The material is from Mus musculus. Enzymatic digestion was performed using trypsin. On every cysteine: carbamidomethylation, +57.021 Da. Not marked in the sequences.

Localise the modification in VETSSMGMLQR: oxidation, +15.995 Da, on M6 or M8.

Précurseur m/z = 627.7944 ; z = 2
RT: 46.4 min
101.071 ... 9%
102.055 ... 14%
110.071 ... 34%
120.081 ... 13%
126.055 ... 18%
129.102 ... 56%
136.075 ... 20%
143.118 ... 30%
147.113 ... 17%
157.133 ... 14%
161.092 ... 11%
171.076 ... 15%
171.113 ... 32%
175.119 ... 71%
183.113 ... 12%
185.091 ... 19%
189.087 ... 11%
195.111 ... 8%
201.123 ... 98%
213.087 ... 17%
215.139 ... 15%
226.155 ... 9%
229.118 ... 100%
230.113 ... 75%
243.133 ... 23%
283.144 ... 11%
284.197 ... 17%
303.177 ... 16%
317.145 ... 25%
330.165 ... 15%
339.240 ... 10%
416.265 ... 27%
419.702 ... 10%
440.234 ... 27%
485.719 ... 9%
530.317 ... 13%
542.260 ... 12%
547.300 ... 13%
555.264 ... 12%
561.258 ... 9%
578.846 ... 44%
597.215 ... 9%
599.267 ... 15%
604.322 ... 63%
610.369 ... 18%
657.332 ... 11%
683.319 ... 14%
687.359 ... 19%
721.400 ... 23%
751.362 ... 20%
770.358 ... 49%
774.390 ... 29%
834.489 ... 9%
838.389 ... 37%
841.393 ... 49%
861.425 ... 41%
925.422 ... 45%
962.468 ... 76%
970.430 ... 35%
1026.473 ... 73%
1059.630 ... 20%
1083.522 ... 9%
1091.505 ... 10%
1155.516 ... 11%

M6 carries the modification: VETSSM[Oxidation]GMLQR. Ion(s) y4 at 547.300 and y5 at 604.322: match for M6, no match for M8.

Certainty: 99%
Identified fragments:
175.119 y1
303.177 y2
416.265 y3
547.300 y4
604.322 y5
751.362 y6
838.389 y7
419.702 y7++
925.422 y8
1026.473 y9
1155.516 y10
229.118 b2
330.165 b3
687.359 y6-CH4SO
774.390 y7-CH4SO
861.425 y8-CH4SO
962.468 y9-CH4SO
201.123 a2
101.071 imm Q
102.055 imm E
Looks chimeric with: GLLEASQDGAHR, charge 2, m/z 627.32; its peaks: b2 171.113, b3 284.197, y4 440.234, y5 555.264, y6 683.319, y7 770.358, y8 841.393, y9 970.430, y10 1083.522